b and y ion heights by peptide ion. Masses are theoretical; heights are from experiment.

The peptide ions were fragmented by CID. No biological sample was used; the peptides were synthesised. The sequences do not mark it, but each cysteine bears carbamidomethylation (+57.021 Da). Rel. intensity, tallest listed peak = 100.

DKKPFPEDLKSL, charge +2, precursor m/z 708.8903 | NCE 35
	219.134/1 [y_2]
	244.129/7 [b_2]
	347.229/4 [y_3]
	357.203/1 [b_6²⁺]
	372.224/8 [b_3]
	460.313/23 [y_4]
	469.277/1 [b_4]
	523.282/2 [y_9²⁺]
	535.779/5 [b_9²⁺]
	575.340/4 [y_5]
	587.329/16 [y_10²⁺]
	599.827/50 [b_10²⁺]
	616.345/19 [b_5]
	643.343/27 [b_11²⁺]
	651.377/100 [y_11²⁺]
	801.435/26 [y_7]
	842.441/10 [b_7]
	948.504/3 [y_8]
	957.468/47 [b_8]
	1045.556/81 [y_9]
	1070.552/19 [b_9]
	1173.651/14 [y_10]
	1198.647/3 [b_10]

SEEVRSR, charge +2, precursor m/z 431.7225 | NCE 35
	175.119/16 [y_1]
	217.082/26 [b_2]
	259.164/100 [y_4²⁺]
	262.151/20 [y_2]
	301.151/1 [b_5²⁺]
	323.685/96 [y_5²⁺]
	344.667/2 [b_6²⁺]
	346.124/13 [b_3]
	388.206/10 [y_6²⁺]
	418.252/9 [y_3]
	445.193/2 [b_4]
	517.320/8 [y_4]
	601.294/9 [b_5]
	646.363/7 [y_5]
	688.326/8 [b_6]

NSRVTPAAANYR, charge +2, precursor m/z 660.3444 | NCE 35
	338.182/6 [y_2]
	358.183/23 [b_3]
	399.217/6 [b_8²⁺]
	434.735/16 [b_9²⁺]
	452.225/10 [y_3]
	457.252/10 [b_4]
	523.262/19 [y_4]
	558.299/23 [b_5]
	559.807/19 [y_10²⁺]
	573.289/6 [b_11²⁺]
	594.299/16 [y_5]
	603.323/32 [y_11²⁺]
	665.337/6 [y_6]
	726.389/13 [b_7]
	762.389/100 [y_7]
	797.426/23 [b_8]
	863.437/61 [y_8]
	868.464/29 [b_9]
	962.505/65 [y_9]
	982.506/29 [b_10]
	1145.570/19 [b_11]

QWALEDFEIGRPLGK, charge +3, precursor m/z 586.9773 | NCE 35
	204.134/1 [y_2]
	315.145/3 [b_2]
	370.742/15 [y_7²⁺]
	386.182/1 [b_3]
	414.271/6 [y_4]
	435.264/6 [y_8²⁺]
	499.266/3 [b_4]
	508.798/68 [y_9²⁺]
	570.372/4 [y_5]
	627.394/28 [y_6]
	628.309/10 [b_5]
	630.833/71 [y_11²⁺]
	687.375/62 [y_12²⁺]
	721.857/1 [b_12²⁺]
	722.893/100 [y_13²⁺]
	740.478/17 [y_7]
	743.336/2 [b_6]
	806.910/15 [b_14²⁺]
	815.933/2 [y_14²⁺]
	869.520/5 [y_8]